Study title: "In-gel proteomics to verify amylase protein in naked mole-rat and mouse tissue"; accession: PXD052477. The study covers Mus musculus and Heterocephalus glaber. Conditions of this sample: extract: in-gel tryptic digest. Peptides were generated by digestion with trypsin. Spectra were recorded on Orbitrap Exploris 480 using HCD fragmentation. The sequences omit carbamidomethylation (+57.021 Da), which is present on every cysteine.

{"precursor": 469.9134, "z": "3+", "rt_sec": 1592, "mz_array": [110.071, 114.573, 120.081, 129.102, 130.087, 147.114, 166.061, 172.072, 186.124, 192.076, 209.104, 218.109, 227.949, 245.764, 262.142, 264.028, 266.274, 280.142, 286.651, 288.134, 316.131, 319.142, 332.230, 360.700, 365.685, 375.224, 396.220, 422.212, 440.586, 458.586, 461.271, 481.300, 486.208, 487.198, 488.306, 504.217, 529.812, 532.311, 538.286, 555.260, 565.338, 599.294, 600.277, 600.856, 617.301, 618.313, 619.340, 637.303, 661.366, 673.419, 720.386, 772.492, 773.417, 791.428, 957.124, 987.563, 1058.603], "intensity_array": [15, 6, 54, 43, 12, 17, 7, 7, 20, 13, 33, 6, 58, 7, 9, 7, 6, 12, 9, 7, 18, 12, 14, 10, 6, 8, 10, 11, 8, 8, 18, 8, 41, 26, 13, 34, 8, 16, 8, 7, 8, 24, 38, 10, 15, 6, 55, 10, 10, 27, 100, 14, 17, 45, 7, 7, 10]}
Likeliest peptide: QGFGNIATSAEGKK
Confidence: almost certain
Mods: none; Chemical formula: C60H98N18O21; Calculated mass: 1406.7154 Da; Precursor error: +2.1 ppm; Explained intensity: 63%; Bonds covered: 9 of 13; Precursor neutral mass: 1406.718 Da; Residues whose order the peaks leave open: Q1-F3, G4-N5, G12-K13
Identified fragments:
m/z 720.39: y7
m/z 619.34: y6
m/z 120.08: imm F
m/z 791.43: y8
m/z 129.10: y1-H2O
m/z 486.21: b5-H2O
m/z 600.28: b6-NH3
m/z 504.22: b5
m/z 487.20: b5-NH3
m/z 599.29: b6-H2O
m/z 186.12: int GK
m/z 461.27: y4
m/z 316.13: b3-NH3
m/z 773.42: y8-H2O
m/z 147.11: y1
m/z 532.31: y5
m/z 617.30: b6
m/z 332.23: y3
m/z 130.09: y1-NH3
m/z 319.14: int FGN
m/z 396.22: y8++
m/z 360.70: y7++
m/z 538.29: y11++
m/z 172.07: int GN
Probably co-isolated: AHAAAGGTVGKLLDK, charge 3, m/z 470.27; its peaks: b2 209.10, y2 262.14, b3 280.14, y3 375.22, b5 422.21, y4 488.31, b8 637.30, y7 772.49